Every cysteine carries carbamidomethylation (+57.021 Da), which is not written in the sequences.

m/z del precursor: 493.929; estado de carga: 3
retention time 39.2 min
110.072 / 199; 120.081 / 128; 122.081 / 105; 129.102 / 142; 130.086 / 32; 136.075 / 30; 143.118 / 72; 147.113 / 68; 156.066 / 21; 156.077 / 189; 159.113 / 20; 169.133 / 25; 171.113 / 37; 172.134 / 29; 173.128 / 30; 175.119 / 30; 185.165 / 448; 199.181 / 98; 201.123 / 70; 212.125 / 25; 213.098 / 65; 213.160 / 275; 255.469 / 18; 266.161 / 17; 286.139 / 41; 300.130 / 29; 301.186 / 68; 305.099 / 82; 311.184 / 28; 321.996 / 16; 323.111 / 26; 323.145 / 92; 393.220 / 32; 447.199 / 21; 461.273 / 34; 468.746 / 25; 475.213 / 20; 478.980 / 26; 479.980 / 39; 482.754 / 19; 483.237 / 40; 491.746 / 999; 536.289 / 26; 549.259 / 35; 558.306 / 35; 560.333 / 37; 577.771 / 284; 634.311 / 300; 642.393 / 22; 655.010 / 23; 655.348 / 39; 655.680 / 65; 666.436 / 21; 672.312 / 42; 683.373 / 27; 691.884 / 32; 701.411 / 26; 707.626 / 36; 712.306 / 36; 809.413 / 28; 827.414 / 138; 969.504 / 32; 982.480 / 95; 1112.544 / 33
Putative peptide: VLIGDPGRPQFSGH, secure, 99%
Calculated mass: 1478.7630 Da
Share of listed intensity explained: 64%
Protein: Electron transfer flavoprotein beta subunit lysine methyltransferase (ETFBKMT, Q8IXQ9)
Precursor neutral mass: 1478.765 Da
Residues whose order the peaks leave open: V1-L2, P6-R8, P9-Q10
Identified fragments: y9^2 491.746; a2 185.165; y12^2 634.311; y11^2 577.771; b2 213.160; imm(H) 110.072; y1 156.077; imm(F) 120.081; y9 982.480; internal IG-28 143.118; y2 213.098; y6 672.312; internal IGD 286.139; y9-17^2 483.237; internal IG 171.113; y10^2 549.259; y3 300.130; internal PGR 311.184; y4 447.199

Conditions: The material is from Homo sapiens. Ions fragmented via HCD.